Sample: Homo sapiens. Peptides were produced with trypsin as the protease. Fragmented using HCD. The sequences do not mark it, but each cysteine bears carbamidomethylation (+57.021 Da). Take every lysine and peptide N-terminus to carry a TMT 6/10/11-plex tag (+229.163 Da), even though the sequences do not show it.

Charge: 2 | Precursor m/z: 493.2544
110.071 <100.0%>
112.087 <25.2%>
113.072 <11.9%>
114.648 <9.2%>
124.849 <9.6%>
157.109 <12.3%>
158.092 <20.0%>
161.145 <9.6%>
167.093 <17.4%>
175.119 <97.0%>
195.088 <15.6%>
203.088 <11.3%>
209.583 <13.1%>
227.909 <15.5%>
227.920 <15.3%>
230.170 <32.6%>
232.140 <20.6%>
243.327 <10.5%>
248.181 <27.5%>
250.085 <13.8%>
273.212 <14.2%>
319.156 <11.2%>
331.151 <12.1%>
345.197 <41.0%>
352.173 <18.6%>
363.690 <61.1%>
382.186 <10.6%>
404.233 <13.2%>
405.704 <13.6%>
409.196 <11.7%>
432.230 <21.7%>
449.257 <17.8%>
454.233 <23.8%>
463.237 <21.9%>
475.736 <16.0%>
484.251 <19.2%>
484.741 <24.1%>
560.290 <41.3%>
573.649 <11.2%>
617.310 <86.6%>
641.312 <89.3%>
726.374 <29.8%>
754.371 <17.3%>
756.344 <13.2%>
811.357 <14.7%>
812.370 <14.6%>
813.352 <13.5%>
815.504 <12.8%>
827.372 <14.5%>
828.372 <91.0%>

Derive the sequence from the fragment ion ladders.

The precursor's neutral mass is 984.494 Da, given m/z 493.2544 and charge 2+.

In the y series, reading runs from the C-terminus and begins at water plus a proton (19.018):
y1 175.119: +156.101 = R
y2 232.140: +57.021 = G
y? 641.312: +409.172 = a gap that this step does not resolve
Last y ion to whole peptide (MH+): 344.19 = D with the terminal +229.16

b series, N-terminal end first, starting from the mass of a proton (1.007):
b1 345.197: +344.190 = D with the terminal +229.16
b2 432.230: +87.033 = S
b3 560.290: +128.060 = Q
b4 617.310: +57.020 = G
b5 754.371: +137.061 = H
Delta mass, final b ion to full peptide (MH+ minus water): 213.12 = a gap that fits G + R, or N + V (order open)

The matched sequence, DSQGHGR, has a theoretical mass of 984.494 Da.

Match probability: 0.99
Fragment assignments:
mz,ion
110.071,imm(H)
112.087,imm(R-NH3)
157.109,y1-H2O
158.092,y1-NH3
167.093,internal-GH-CO
175.119,y1
195.088,internal-GH
230.170,cleaved tag
232.140,y2
345.197,b1
352.173,y3-NH3
404.233,a2
409.196,y4-NH3
432.230,b2
484.251,precursor-H2O++
484.741,precursor-NH3++
560.290,b3
617.310,b4
641.312,y6
726.374,a5
754.371,b5